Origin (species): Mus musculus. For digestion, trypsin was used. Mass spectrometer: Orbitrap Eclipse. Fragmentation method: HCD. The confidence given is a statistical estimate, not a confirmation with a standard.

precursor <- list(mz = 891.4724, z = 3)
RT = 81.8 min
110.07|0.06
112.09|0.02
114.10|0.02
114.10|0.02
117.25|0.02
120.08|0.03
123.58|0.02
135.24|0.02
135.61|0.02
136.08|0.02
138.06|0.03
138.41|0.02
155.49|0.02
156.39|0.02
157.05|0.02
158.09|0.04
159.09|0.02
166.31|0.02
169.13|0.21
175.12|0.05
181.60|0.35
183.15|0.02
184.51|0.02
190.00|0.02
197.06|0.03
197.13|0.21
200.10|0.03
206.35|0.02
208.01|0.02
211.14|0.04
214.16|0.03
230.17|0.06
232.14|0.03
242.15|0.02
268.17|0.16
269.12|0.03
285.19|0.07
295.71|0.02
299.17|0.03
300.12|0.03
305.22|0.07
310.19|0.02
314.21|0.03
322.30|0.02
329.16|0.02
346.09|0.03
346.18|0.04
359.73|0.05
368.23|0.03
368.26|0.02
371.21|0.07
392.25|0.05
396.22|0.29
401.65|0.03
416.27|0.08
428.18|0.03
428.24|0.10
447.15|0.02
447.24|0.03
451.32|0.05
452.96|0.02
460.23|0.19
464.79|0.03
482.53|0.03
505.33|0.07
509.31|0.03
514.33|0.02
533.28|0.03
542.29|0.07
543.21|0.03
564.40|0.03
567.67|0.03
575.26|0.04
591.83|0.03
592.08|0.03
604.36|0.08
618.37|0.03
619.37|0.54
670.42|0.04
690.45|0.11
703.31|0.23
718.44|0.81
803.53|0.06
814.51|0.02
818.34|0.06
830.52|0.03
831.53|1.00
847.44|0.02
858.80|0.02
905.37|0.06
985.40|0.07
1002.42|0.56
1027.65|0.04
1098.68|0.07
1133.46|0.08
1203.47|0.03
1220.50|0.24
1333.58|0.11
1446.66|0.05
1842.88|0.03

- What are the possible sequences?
  1. (+304.21)-SLNVIPVAQLLSMPSDQDNNGR (near certain)

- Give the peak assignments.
  112.09,imm R-NH3
158.09,y1-NH3
169.13,internal-PV-CO
175.12,y1
183.15,internal-IP-CO
197.13,internal-PV
200.10,internal-AQ
211.14,internal-IP
214.16,internal-QL-CO
232.14,y2
242.15,internal-QL
268.17,internal-PVA
299.17,internal-VAQ
300.12,internal-PSD
305.22,tag ion
314.21,internal-LLS
329.16,y3-NH3
346.18,y3
392.25,b1
396.22,internal-PVAQ
428.18,internal-PSDQ
460.23,y4
505.33,b2
509.31,internal-PVAQL
543.21,internal-PSDQD
575.26,y5
619.37,b3
690.45,a4
703.31,y6
718.44,b4
803.53,a5
814.51,b5-NH3
818.34,y7
831.53,b5
905.37,y8
985.40,y9-NH3
1002.42,y9
1027.65,b7
1098.68,b8
1133.46,y10
1203.47,y11-NH3
1220.50,y11
1333.58,y12
1446.66,y13